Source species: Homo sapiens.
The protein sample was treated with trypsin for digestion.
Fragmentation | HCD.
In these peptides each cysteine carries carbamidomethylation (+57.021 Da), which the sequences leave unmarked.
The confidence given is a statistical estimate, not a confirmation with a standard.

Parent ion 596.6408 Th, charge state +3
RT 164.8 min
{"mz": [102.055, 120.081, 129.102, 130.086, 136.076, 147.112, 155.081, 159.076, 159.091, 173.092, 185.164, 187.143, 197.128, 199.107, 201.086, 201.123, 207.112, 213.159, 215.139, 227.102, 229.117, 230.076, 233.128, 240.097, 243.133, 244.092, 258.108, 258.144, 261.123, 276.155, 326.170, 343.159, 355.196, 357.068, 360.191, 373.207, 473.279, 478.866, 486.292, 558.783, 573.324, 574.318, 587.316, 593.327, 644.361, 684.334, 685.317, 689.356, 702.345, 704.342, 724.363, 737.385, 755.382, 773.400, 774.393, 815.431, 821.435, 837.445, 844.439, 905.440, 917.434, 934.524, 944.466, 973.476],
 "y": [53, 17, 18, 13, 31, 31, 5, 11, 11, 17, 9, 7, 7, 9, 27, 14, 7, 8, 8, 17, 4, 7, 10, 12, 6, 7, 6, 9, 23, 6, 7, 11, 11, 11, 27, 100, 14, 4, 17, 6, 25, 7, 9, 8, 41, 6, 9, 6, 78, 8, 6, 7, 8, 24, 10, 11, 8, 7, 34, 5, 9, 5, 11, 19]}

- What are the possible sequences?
  PYVLNDLEAEASLPEK (confidence 0.99)

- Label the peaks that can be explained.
  y3 (373.207), b6 (702.345), Imm-E (102.055), y6 (644.361), y8 (844.439), Imm-Y (136.076), y1 (147.112), internal-EA (201.086), b3 (360.191), y5 (573.324), y7 (773.400), b2 (261.123), y9 (973.476), y1-H2O (129.102), internal-PE (227.102), internal-EA-CO (173.092), y4 (486.292), b4 (473.279), internal-SL (201.123), y1-NH3 (130.086), b7 (815.431), y3-H2O (355.196), internal-AS (159.076), b8 (944.466), internal-LND (343.159), a2 (233.128), b5 (587.316), y2-H2O (258.144), internal-PE-CO (199.107), b6-NH3 (685.317), internal-VL-CO (185.164), internal-VL (213.159), internal-LE-CO (215.139), internal-ND (230.076), internal-LE (243.133), b6-H2O (684.334), y2 (276.155), internal-DL (229.117)

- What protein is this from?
  Nucleolar protein 16 (NOP16, Q9Y3C1), residues 91 to 106.